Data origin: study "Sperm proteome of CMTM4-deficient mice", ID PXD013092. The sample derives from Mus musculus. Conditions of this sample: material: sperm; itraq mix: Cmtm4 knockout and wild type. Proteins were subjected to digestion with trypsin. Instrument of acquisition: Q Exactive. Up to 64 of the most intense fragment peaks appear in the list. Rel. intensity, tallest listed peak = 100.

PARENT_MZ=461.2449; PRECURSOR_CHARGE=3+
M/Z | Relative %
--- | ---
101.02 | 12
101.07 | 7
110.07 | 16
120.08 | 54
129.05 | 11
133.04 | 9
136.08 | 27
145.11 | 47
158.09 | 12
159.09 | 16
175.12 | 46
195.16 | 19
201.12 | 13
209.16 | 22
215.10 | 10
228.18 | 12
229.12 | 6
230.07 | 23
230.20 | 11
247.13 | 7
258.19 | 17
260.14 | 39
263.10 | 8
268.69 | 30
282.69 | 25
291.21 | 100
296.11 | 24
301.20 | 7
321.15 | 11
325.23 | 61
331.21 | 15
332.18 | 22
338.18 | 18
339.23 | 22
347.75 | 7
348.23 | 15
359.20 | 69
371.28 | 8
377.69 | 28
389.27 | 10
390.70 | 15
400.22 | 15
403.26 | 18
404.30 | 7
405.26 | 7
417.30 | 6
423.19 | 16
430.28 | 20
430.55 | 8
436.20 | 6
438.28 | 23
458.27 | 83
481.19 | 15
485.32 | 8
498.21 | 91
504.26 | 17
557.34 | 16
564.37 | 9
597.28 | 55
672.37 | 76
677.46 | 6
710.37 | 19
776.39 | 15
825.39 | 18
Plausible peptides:
- (+144.10)-DVVVDLVC(+57.02)YR [99%]
Chemical formula: C58[13C]3H100N15[15N]O18S | Matched intensity: 48% | Bond coverage: 9 of 9 | Neutral mass: 1380.713 Da
Peak assignments:
  133.04 imm C(cam)
  136.08 imm Y
  145.11 tag ion
  158.09 y1-NH3
  175.12 y1
  201.12 internal-DL-CO
  215.10 internal-VD
  229.12 internal-DL
  260.14 b1
  321.15 y2-NH3
  331.21 a2
  338.18 y2
  359.20 b2
  430.28 a3
  458.27 b3
  481.19 y3-NH3
  498.21 y3
  557.34 b4
  597.28 y4
  672.37 b5
  710.37 y5
  825.39 y6